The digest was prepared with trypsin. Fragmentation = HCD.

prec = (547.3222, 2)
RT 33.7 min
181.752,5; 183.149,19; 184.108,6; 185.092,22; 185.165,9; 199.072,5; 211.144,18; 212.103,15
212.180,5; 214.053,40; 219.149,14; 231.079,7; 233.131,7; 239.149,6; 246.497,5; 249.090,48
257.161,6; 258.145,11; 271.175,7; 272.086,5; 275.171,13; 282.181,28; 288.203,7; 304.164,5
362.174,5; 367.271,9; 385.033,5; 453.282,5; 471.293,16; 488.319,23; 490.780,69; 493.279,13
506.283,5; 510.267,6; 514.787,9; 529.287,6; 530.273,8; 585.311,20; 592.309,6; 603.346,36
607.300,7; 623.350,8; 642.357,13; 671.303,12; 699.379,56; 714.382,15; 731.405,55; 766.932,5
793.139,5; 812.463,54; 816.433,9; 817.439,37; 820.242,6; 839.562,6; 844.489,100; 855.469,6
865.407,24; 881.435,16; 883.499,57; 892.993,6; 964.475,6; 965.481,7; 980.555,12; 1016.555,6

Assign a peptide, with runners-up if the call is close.
IPALGGNPVQK
Certainty: 99%

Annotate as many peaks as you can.
y2 at 275.171 | y4 at 471.293 | y6 at 642.357 | y7 at 699.379 | y8 at 812.463 | y9 at 883.499 | y10 at 980.555 | y10^2+ at 490.780 | b2 at 211.144 | b3 at 282.181 | b7 at 623.350 | y2-18 at 257.161 | y2-17 at 258.145 | y4-18 at 453.282 | a2 at 183.149 | internal PALGGN at 510.267
Further peaks fit a co-eluting peptide: TM[Oxidation]LQDTVLR, charge 2, m/z 546.79; its peaks: b2 at 249.090 | y2 at 288.203 | b3 at 362.174 | y4 at 488.319 | y5 at 603.346 | y6 at 731.405 | y7 at 844.489